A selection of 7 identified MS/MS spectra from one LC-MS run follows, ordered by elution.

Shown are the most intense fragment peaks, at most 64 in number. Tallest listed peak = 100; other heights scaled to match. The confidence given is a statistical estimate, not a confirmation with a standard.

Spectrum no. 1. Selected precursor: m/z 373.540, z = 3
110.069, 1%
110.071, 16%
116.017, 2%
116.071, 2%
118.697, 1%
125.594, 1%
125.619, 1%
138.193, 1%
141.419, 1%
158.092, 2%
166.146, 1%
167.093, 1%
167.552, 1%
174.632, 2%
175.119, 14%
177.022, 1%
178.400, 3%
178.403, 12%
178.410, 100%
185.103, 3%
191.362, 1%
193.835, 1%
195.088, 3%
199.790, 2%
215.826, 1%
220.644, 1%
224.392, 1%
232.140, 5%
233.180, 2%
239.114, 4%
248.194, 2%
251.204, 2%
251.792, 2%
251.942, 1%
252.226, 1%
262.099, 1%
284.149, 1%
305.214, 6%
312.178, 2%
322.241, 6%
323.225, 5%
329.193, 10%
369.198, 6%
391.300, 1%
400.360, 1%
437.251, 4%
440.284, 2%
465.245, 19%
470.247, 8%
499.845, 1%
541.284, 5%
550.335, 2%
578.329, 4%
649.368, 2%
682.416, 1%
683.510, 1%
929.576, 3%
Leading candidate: (+304.21)-C(+57.02)LATHGR [99%]
From protein: Fatty acid synthase (FASN, P49327); Residues whose order the peaks leave open: none
Matched peaks:
110.069, 1% ?
110.071, 16% immonium H
116.017, 2% ?
116.071, 2% ?
118.697, 1% ?
125.594, 1% ?
125.619, 1% ?
138.193, 1% ?
141.419, 1% ?
158.092, 2% y1-NH3
166.146, 1% ?
167.093, 1% ?
167.552, 1% ?
174.632, 2% ?
175.119, 14% y1
177.022, 1% ?
178.400, 3% ?
178.403, 12% ?
178.410, 100% ?
185.103, 3% y3++
191.362, 1% ?
193.835, 1% ?
195.088, 3% ?
199.790, 2% ?
215.826, 1% ?
220.644, 1% ?
224.392, 1% ?
232.140, 5% y2
233.180, 2% ?
239.114, 4% ?
248.194, 2% ?
251.204, 2% ?
251.792, 2% ?
251.942, 1% ?
252.226, 1% ?
262.099, 1% ?
284.149, 1% ?
305.214, 6% whole tag
312.178, 2% ?
322.241, 6% ?
323.225, 5% ?
329.193, 10% ?
369.198, 6% y3
391.300, 1% ?
400.360, 1% ?
437.251, 4% a1
440.284, 2% ?
465.245, 19% b1
470.247, 8% y4
499.845, 1% ?
541.284, 5% y5
550.335, 2% a2
578.329, 4% b2
649.368, 2% b3
682.416, 1% ?
683.510, 1% ?
929.576, 3% ?

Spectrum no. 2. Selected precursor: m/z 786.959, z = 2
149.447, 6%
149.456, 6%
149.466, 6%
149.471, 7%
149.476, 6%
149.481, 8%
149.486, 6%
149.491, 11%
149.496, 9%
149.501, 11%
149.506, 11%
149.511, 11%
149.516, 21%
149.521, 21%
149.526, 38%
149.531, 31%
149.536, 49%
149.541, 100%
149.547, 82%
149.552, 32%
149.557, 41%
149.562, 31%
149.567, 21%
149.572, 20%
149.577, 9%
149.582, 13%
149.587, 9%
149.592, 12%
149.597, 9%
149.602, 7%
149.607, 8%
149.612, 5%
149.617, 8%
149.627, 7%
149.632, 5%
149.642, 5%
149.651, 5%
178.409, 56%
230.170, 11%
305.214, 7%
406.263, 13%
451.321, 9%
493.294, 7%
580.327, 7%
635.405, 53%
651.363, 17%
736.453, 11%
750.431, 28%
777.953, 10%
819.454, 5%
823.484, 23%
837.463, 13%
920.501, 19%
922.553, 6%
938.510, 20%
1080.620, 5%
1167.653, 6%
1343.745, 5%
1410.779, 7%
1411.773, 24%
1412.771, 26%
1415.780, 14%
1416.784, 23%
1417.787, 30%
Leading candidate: (+304.21)-TSSAVSTPSK(+304.21) [99%]
From protein: RNA-binding protein 27 (RBM27, Q9P2N5); Residues whose order the peaks leave open: P8-S9
Matched peaks:
149.447, 6% ?
149.456, 6% ?
149.466, 6% ?
149.471, 7% ?
149.476, 6% ?
149.481, 8% ?
149.486, 6% ?
149.491, 11% ?
149.496, 9% ?
149.501, 11% ?
149.506, 11% ?
149.511, 11% ?
149.516, 21% ?
149.521, 21% ?
149.526, 38% ?
149.531, 31% ?
149.536, 49% ?
149.541, 100% ?
149.547, 82% ?
149.552, 32% ?
149.557, 41% ?
149.562, 31% ?
149.567, 21% ?
149.572, 20% ?
149.577, 9% ?
149.582, 13% ?
149.587, 9% ?
149.592, 12% ?
149.597, 9% ?
149.602, 7% ?
149.607, 8% ?
149.612, 5% ?
149.617, 8% ?
149.627, 7% ?
149.632, 5% ?
149.642, 5% ?
149.651, 5% ?
178.409, 56% ?
230.170, 11% ?
305.214, 7% whole tag
406.263, 13% b1
451.321, 9% y1
493.294, 7% b2
580.327, 7% b3
635.405, 53% y3
651.363, 17% b4
736.453, 11% y4
750.431, 28% b5
777.953, 10% precursor-H2O++
819.454, 5% b6-H2O
823.484, 23% y5
837.463, 13% b6
920.501, 19% b7-H2O
922.553, 6% y6
938.510, 20% b7
1080.620, 5% y8
1167.653, 6% y9
1343.745, 5% ?
1410.779, 7% ?
1411.773, 24% ?
1412.771, 26% ?
1415.780, 14% ?
1416.784, 23% ?
1417.787, 30% ?

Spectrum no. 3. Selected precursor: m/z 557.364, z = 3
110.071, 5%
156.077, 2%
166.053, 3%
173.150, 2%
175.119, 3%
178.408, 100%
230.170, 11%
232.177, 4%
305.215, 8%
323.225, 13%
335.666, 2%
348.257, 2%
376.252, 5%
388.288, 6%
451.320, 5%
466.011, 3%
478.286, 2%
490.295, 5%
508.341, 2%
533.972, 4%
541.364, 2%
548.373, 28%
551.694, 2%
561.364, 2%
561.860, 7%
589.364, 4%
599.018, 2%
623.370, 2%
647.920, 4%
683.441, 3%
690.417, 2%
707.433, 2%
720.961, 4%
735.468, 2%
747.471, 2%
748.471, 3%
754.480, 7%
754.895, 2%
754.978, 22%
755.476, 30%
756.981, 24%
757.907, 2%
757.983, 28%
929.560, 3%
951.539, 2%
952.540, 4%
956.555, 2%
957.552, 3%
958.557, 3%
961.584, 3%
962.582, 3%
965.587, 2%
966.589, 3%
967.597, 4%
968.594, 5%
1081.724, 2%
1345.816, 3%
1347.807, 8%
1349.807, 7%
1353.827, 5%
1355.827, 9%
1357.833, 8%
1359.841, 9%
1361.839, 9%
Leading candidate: (+304.21)-ANVTK(+304.21)PK(+304.21) [99%]
From protein: Transferrin receptor protein 1 (TFRC, P02786); Residues whose order the peaks leave open: none
Matched peaks:
110.071, 5% ?
156.077, 2% ?
166.053, 3% ?
173.150, 2% ?
175.119, 3% ?
178.408, 100% ?
230.170, 11% ?
232.177, 4% ?
305.215, 8% whole tag
323.225, 13% ?
335.666, 2% ?
348.257, 2% a1
376.252, 5% b1
388.288, 6% ?
451.320, 5% y1
466.011, 3% ?
478.286, 2% ?
490.295, 5% b2
508.341, 2% ?
533.972, 4% ?
541.364, 2% y4++
548.373, 28% y2
551.694, 2% precursor-NH3+++
561.364, 2% a3
561.860, 7% b5++
589.364, 4% b3
599.018, 2% ?
623.370, 2% ?
647.920, 4% y6++
683.441, 3% ?
690.417, 2% b4
707.433, 2% ?
720.961, 4% ?
735.468, 2% ?
747.471, 2% ?
748.471, 3% ?
754.480, 7% ?
754.895, 2% ?
754.978, 22% ?
755.476, 30% ?
756.981, 24% ?
757.907, 2% ?
757.983, 28% ?
929.560, 3% ?
951.539, 2% ?
952.540, 4% ?
956.555, 2% ?
957.552, 3% ?
958.557, 3% ?
961.584, 3% ?
962.582, 3% ?
965.587, 2% ?
966.589, 3% ?
967.597, 4% ?
968.594, 5% ?
1081.724, 2% y4
1345.816, 3% ?
1347.807, 8% ?
1349.807, 7% ?
1353.827, 5% ?
1355.827, 9% ?
1357.833, 8% ?
1359.841, 9% ?
1361.839, 9% ?

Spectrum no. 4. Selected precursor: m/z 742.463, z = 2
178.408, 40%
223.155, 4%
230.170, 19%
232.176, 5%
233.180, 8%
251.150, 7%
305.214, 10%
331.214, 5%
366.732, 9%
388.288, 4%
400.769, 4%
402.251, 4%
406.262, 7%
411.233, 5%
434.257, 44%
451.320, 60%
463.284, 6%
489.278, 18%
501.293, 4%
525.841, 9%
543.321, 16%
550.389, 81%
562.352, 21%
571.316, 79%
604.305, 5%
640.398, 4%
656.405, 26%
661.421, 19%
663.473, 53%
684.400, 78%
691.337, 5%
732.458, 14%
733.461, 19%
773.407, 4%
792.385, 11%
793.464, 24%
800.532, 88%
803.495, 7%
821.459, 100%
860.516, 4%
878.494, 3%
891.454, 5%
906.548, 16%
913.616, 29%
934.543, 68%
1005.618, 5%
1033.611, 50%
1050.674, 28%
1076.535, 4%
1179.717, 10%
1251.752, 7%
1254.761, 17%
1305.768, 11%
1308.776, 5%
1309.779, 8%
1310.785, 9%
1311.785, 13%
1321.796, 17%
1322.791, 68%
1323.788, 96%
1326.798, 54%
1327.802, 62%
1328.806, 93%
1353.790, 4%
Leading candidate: (+304.21)-EHLHIVK(+304.21) [99%]
From protein: Protein ERGIC-53 (LMAN1, P49257); Residues whose order the peaks leave open: none
Matched peaks:
178.408, 40% ?
223.155, 4% internal HL-CO
230.170, 19% ?
232.176, 5% ?
233.180, 8% ?
251.150, 7% internal HL
305.214, 10% whole tag
331.214, 5% ?
366.732, 9% ?
388.288, 4% ?
400.769, 4% y4++
402.251, 4% ?
406.262, 7% a1
411.233, 5% b4++
434.257, 44% b1
451.320, 60% y1
463.284, 6% ?
489.278, 18% ?
501.293, 4% internal HLHI
525.841, 9% y6++
543.321, 16% a2
550.389, 81% y2
562.352, 21% ?
571.316, 79% b2
604.305, 5% ?
640.398, 4% ?
656.405, 26% a3
661.421, 19% ?
663.473, 53% y3
684.400, 78% b3
691.337, 5% ?
732.458, 14% ?
733.461, 19% precursor-H2O++
773.407, 4% ?
792.385, 11% ?
793.464, 24% a4
800.532, 88% y4
803.495, 7% ?
821.459, 100% b4
860.516, 4% ?
878.494, 3% ?
891.454, 5% ?
906.548, 16% a5
913.616, 29% y5
934.543, 68% b5
1005.618, 5% a6
1033.611, 50% b6
1050.674, 28% y6
1076.535, 4% ?
1179.717, 10% ?
1251.752, 7% ?
1254.761, 17% ?
1305.768, 11% ?
1308.776, 5% ?
1309.779, 8% ?
1310.785, 9% ?
1311.785, 13% ?
1321.796, 17% ?
1322.791, 68% ?
1323.788, 96% ?
1326.798, 54% ?
1327.802, 62% ?
1328.806, 93% ?
1353.790, 4% ?
Likely interfering peptide: (+304.21)-SAVVAAGGGSSGQVTSNGSIGR, charge 3, m/z 741.73; its peaks: b2 (463.284), y5 (489.278), b3 (562.352), b4 (661.421), b5 (732.458), b6 (803.495), b7 (860.516)

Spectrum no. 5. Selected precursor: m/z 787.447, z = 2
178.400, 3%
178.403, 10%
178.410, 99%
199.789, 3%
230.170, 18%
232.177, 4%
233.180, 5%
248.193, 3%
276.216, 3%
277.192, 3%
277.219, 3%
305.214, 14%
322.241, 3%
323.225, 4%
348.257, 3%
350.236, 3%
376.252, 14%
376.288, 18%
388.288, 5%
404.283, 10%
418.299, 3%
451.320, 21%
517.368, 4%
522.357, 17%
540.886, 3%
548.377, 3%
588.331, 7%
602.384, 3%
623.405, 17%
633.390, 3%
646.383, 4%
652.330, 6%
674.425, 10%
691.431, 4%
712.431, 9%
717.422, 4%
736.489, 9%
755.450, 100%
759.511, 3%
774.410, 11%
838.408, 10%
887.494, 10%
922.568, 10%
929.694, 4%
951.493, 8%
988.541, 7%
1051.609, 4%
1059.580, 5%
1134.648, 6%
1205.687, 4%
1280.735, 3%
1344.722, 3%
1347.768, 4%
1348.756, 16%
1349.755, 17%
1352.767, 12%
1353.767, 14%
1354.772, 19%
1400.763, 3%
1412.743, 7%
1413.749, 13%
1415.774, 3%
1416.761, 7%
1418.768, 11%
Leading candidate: (+304.21)-AM(+15.99)EWITAK(+304.21) [99%]
From protein: ATP-dependent 6-phosphofructokinase, platelet type (PFKP, Q01813); Residues whose order the peaks leave open: none
Matched peaks:
178.400, 3% ?
178.403, 10% ?
178.410, 99% ?
199.789, 3% ?
230.170, 18% ?
232.177, 4% ?
233.180, 5% ?
248.193, 3% ?
276.216, 3% ?
277.192, 3% ?
277.219, 3% ?
305.214, 14% whole tag
322.241, 3% ?
323.225, 4% ?
348.257, 3% a1
350.236, 3% ?
376.252, 14% b1
376.288, 18% ?
388.288, 5% ?
404.283, 10% ?
418.299, 3% ?
451.320, 21% y1
517.368, 4% ?
522.357, 17% y2
540.886, 3% ?
548.377, 3% ?
588.331, 7% b3-CH4SO
602.384, 3% ?
623.405, 17% y3
633.390, 3% ?
646.383, 4% ?
652.330, 6% b3
674.425, 10% ?
691.431, 4% ?
712.431, 9% ?
717.422, 4% ?
736.489, 9% y4
755.450, 100% precursor-CH4SO++
759.511, 3% ?
774.410, 11% b4-CH4SO
838.408, 10% b4
887.494, 10% b5-CH4SO
922.568, 10% y5
929.694, 4% ?
951.493, 8% b5
988.541, 7% b6-CH4SO
1051.609, 4% y6
1059.580, 5% b7-CH4SO
1134.648, 6% y7-CH4SO
1205.687, 4% ?
1280.735, 3% ?
1344.722, 3% ?
1347.768, 4% ?
1348.756, 16% ?
1349.755, 17% ?
1352.767, 12% ?
1353.767, 14% ?
1354.772, 19% ?
1400.763, 3% ?
1412.743, 7% ?
1413.749, 13% ?
1415.774, 3% ?
1416.761, 7% ?
1418.768, 11% ?

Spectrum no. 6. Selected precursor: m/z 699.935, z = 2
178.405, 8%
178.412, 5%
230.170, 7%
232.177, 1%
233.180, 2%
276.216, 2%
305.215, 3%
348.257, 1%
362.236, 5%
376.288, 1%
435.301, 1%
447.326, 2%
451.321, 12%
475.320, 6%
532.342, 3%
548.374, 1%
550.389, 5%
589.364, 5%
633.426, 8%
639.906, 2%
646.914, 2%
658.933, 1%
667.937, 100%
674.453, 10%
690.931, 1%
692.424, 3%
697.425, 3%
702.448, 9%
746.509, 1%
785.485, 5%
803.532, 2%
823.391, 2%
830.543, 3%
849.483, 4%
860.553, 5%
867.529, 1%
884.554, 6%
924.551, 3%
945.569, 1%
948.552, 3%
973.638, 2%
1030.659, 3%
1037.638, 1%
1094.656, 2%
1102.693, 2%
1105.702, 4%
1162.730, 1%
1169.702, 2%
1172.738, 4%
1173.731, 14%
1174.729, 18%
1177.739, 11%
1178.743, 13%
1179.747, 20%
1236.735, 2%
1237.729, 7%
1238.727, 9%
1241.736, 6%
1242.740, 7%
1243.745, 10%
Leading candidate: (+304.21)-GLGGIM(+15.99)VK(+304.21) [99%]
From protein: Metastasis-associated protein MTA2 (MTA2, O94776); Residues whose order the peaks leave open: none
Matched peaks:
178.405, 8% ?
178.412, 5% ?
230.170, 7% ?
232.177, 1% ?
233.180, 2% ?
276.216, 2% ?
305.215, 3% whole tag
348.257, 1% ?
362.236, 5% b1
376.288, 1% ?
435.301, 1% ?
447.326, 2% a2
451.321, 12% y1
475.320, 6% b2
532.342, 3% b3
548.374, 1% ?
550.389, 5% y2
589.364, 5% b4
633.426, 8% y3-CH4SO
639.906, 2% ?
646.914, 2% ?
658.933, 1% ?
667.937, 100% precursor-CH4SO++
674.453, 10% a5
690.931, 1% precursor-H2O++
692.424, 3% ?
697.425, 3% y3
702.448, 9% b5
746.509, 1% y4-CH4SO
785.485, 5% b6-CH4SO
803.532, 2% y5-CH4SO
823.391, 2% ?
830.543, 3% ?
849.483, 4% b6
860.553, 5% y6-CH4SO
867.529, 1% y5
884.554, 6% b7-CH4SO
924.551, 3% y6
945.569, 1% ?
948.552, 3% b7
973.638, 2% y7-CH4SO
1030.659, 3% ?
1037.638, 1% y7
1094.656, 2% ?
1102.693, 2% ?
1105.702, 4% ?
1162.730, 1% ?
1169.702, 2% ?
1172.738, 4% ?
1173.731, 14% ?
1174.729, 18% ?
1177.739, 11% ?
1178.743, 13% ?
1179.747, 20% ?
1236.735, 2% ?
1237.729, 7% ?
1238.727, 9% ?
1241.736, 6% ?
1242.740, 7% ?
1243.745, 10% ?

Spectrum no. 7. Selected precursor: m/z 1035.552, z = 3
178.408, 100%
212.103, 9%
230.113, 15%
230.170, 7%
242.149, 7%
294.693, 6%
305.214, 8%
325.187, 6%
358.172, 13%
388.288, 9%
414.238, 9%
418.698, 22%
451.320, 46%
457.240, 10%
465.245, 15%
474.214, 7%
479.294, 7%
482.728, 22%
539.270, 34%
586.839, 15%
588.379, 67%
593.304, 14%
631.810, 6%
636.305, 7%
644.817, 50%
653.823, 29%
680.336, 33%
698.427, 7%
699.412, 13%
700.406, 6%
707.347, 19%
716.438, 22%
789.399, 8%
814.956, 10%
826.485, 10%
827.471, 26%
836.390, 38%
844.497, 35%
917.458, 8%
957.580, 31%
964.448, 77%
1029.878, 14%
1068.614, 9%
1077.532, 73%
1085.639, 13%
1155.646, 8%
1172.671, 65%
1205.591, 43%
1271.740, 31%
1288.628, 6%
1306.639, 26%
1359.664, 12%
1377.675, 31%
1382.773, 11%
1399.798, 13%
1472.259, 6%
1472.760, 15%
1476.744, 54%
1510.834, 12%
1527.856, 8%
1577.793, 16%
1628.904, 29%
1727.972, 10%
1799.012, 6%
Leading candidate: (+304.21)-C(+57.02)QNEQLQTAVTQQVSQIQQHK(+304.21) [99%]
From protein: General vesicular transport factor p115 (USO1, O60763); Residues whose order the peaks leave open: none
Matched peaks:
178.408, 100% ?
212.103, 9% internal QT-H2O
230.113, 15% internal QT
230.170, 7% ?
242.149, 7% internal QL
294.693, 6% y2++
305.214, 8% whole tag
325.187, 6% ?
358.172, 13% internal TQQ
388.288, 9% ?
414.238, 9% y4-NH3++
418.698, 22% ?
451.320, 46% y1
457.240, 10% internal VTQQ
465.245, 15% b1
474.214, 7% ?
479.294, 7% y5++
482.728, 22% ?
539.270, 34% ?
586.839, 15% y7++
588.379, 67% y2
593.304, 14% b2
631.810, 6% ?
636.305, 7% ?
644.817, 50% ?
653.823, 29% ?
680.336, 33% ?
698.427, 7% y3-H2O
699.412, 13% y3-NH3
700.406, 6% y9++
707.347, 19% b3
716.438, 22% y3
789.399, 8% ?
814.956, 10% y11++
826.485, 10% y4-H2O
827.471, 26% y4-NH3
836.390, 38% b4
844.497, 35% y4
917.458, 8% ?
957.580, 31% y5
964.448, 77% b5
1029.878, 14% precursor-NH3+++
1068.614, 9% y6-NH3
1077.532, 73% b6
1085.639, 13% y6
1155.646, 8% y7-NH3
1172.671, 65% y7
1205.591, 43% b7
1271.740, 31% y8
1288.628, 6% b8-H2O
1306.639, 26% b8
1359.664, 12% b9-H2O
1377.675, 31% b9
1382.773, 11% y9-NH3
1399.798, 13% y9
1472.259, 6% ?
1472.760, 15% ?
1476.744, 54% b10
1510.834, 12% y10-NH3
1527.856, 8% y10
1577.793, 16% b11
1628.904, 29% y11
1727.972, 10% y12
1799.012, 6% y13

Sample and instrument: Source species: Homo sapiens. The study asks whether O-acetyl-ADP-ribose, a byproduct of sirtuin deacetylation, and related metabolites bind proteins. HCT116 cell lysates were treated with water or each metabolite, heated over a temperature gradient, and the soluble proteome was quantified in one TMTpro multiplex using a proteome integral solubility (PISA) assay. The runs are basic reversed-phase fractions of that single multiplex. The sample: strain: HCT116; material: cell lysate; extract: soluble fraction after 48-58 °C heat gradient; multiplexed treatments: water control, O-acetyl-ADP-ribose, ADP-ribose, nicotinamide, NAD, AMP (1 mM each). Proteins were subjected to digestion with trypsin. Acquisition details: instrument Orbitrap Fusion Lumos, fragmentation HCD.